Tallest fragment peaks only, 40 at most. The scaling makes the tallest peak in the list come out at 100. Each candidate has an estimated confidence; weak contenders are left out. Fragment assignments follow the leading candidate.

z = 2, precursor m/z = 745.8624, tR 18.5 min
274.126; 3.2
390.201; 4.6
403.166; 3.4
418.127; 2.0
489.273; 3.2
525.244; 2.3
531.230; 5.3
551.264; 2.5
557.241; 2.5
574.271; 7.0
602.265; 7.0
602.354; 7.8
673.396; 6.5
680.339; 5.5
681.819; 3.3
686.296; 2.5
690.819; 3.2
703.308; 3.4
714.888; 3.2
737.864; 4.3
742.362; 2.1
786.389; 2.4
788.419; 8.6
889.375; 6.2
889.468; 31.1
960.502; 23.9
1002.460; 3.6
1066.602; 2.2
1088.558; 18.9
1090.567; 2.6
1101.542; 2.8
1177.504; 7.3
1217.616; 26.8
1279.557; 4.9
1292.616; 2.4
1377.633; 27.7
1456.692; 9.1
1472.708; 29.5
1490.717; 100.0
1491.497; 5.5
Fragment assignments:
mz,ion
390.201,y3 +NEK
489.273,y4 +V
602.354,y5 +L
673.396,y6 +A
788.419,y7 +D
889.468,y8 +T
960.502,y9 +A
1088.558,y10 +Q
1217.616,y11 +E
1377.633,y12 +C[Carbamidomethyl]
274.126,b2 +LC[Carbamidomethyl]
403.166,b3 +E
531.230,b4 +Q
602.265,b5 +A
703.308,b6 +T
889.375,b8 +DA
1002.460,b9 +L
1101.542,b10 +V
686.296,b6-NH3
574.271,a5
1490.717,precursor
Sequences that fit: {"LC[Carbamidomethyl]EQATDALVNEK": 0.99}
Mods: carbamidomethylation on C2; Theoretical neutral mass: 1489.7083 Da; Explained intensity: 76%; Cleavages seen: 10 of 12; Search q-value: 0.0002; Neutral mass: 1489.710 Da; Order not fixed by the main ion series: N11-K13

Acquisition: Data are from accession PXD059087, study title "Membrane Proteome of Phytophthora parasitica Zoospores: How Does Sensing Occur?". The sample was prepared from Phytophthora nicotianae. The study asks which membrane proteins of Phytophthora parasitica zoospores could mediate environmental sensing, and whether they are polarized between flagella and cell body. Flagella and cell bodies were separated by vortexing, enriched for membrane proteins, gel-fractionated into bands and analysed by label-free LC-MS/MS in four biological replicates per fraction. Conditions of this sample: material: zoospore flagella membrane fraction; time: zoospore stage; medium: V8 liquid medium, then 2% water agar for 7 days, zoospores released in water; extract: membrane-enriched (Mem-PER), SDS-PAGE gel band in-gel tryptic digest. The peptides come from proteins digested with trypsin. The mass spectrometer used for acquisition was timsTOF Pro.